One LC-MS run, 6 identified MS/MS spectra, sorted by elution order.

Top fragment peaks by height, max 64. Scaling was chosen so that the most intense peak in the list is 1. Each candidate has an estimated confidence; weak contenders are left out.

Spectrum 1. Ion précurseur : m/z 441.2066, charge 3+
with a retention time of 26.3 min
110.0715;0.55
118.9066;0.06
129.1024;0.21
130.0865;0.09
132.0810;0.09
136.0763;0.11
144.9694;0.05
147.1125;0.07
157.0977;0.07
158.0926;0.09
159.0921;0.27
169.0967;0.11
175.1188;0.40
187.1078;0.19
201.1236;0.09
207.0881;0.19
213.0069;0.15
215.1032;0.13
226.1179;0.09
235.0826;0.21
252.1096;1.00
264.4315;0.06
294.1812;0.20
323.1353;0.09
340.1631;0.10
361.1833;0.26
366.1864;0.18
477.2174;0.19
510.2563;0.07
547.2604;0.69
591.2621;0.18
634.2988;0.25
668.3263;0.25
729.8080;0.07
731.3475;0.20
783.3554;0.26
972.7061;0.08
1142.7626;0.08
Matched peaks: 175.1188 [y1+ +R] | 361.1833 [y3+ +AD] | 547.2604 [y4+ +W] | 634.2988 [y5+ +S] | 731.3475 [y6+ +P] | 252.1096 [b2+ +HN] | 477.2174 [b4+ +PQ] | 591.2621 [b5+ +N] | 158.0926 [y1-NH3+] | 235.0826 [b2-NH3+] | 226.1179 [internal-PQ] | 340.1631 [internal-NPQ] | 110.0715 [imm H] | 159.0921 [imm W]
Peptide call: HNPQNPSWADR
Conf.: 99%

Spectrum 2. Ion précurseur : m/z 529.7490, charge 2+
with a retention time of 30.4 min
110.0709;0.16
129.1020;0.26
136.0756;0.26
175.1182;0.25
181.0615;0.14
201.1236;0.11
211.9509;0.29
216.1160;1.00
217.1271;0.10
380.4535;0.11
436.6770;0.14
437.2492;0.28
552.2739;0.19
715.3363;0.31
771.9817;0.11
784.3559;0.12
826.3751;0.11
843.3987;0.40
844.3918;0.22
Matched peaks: 175.1182 [y1+ +R] | 437.2492 [y3+ +YV] | 552.2739 [y4+ +D] | 715.3363 [y5+ +Y] | 843.3987 [y6+ +Q] | 826.3751 [y6-NH3+] | 136.0756 [imm Y]
Peptide call: SQQYDYVR
Conf.: 99%

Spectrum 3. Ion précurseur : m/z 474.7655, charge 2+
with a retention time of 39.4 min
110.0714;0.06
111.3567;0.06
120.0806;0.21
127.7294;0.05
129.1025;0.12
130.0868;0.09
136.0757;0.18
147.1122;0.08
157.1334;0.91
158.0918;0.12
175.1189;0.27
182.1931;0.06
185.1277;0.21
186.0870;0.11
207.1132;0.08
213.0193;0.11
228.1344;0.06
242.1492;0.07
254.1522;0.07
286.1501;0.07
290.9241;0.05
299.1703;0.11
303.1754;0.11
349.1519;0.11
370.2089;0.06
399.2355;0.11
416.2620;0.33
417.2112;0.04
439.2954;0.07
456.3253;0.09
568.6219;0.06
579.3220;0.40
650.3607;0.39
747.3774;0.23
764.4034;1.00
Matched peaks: 175.1189 [y1+ +R] | 303.1754 [y2+ +Q] | 416.2620 [y3+ +L] | 579.3220 [y4+ +Y] | 650.3607 [y5+ +A] | 764.4034 [y6+ +N] | 185.1277 [b2+ +AL] | 299.1703 [b3+ +N] | 370.2089 [b4+ +A] | 158.0918 [y1-NH3+] | 286.1501 [y2-NH3+] | 399.2355 [y3-NH3+] | 747.3774 [y6-NH3+] | 157.1334 [a2+] | 186.0870 [internal-NA] | 228.1344 [internal-LN] | 242.1492 [internal-LQ] | 349.1519 [internal-NAY] | 136.0757 [imm Y]
Peptide call: ALNAYLQR
Conf.: 99%

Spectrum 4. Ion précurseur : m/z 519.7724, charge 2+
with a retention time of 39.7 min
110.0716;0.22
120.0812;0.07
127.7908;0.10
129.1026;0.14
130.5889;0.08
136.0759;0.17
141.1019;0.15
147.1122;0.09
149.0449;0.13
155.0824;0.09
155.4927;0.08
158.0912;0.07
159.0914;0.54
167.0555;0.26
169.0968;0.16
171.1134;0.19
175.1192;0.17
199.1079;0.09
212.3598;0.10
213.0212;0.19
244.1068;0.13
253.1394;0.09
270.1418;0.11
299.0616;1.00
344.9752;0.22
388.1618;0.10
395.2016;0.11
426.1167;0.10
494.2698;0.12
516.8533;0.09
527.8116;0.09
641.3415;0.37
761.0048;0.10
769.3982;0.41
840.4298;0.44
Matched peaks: 175.1192 [y1+ +R] | 395.2016 [y3+ +GY] | 494.2698 [y4+ +V] | 641.3415 [y5+ +F] | 769.3982 [y6+ +Q] | 840.4298 [y7+ +A] | 199.1079 [b2+ +TP] | 270.1418 [b3+ +A] | 158.0912 [y1-NH3+] | 171.1134 [a2+] | 120.0812 [imm F] | 136.0759 [imm Y]
Peptide call: TPAQFVGYR
Conf.: 99%

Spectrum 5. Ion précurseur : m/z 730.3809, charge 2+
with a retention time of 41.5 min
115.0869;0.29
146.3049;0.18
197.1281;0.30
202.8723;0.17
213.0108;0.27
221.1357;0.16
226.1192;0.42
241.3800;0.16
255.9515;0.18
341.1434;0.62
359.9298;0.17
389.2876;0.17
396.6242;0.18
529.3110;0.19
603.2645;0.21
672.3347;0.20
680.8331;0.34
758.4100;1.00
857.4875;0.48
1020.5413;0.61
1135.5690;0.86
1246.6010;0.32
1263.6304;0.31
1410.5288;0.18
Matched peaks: 529.3110 [y5+] | 758.4100 [y7+ +TQ] | 857.4875 [y8+ +V] | 1020.5413 [y9+ +Y] | 1135.5690 [y10+ +D] | 1263.6304 [y11+ +Q] | 680.8331 [y12++ +P] | 197.1281 [b2+ +VP] | 1246.6010 [y11-NH3+] | 672.3347 [y12-NH3++] | 226.1192 [internal-PQ] | 341.1434 [internal-PQD]
Peptide call: VPQDYVTQSGPLR
Conf.: 99%

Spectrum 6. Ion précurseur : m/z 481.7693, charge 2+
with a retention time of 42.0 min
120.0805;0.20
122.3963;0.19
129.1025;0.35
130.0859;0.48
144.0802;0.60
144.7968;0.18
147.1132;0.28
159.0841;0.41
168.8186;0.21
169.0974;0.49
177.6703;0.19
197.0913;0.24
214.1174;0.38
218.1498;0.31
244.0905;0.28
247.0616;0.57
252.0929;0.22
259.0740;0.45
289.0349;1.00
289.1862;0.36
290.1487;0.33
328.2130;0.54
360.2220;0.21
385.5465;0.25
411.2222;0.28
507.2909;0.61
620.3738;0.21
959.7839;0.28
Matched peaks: 147.1132 [y1+ +K] | 218.1498 [y2+ +A] | 289.1862 [y3+ +A] | 360.2220 [y4+ +A] | 507.2909 [y5+ +F] | 620.3738 [y6+ +L] | 214.1174 [b2+ +VN] | 129.1025 [y1-H2O+] | 130.0859 [y1-NH3+] | 197.0913 [b2-NH3+] | 290.1487 [internal-FAA] | 120.0805 [imm F]
Peptide call: VNELFAAAK
Conf.: 99%

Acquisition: Digest: trypsin. The measurements were made on Q Exactive HF.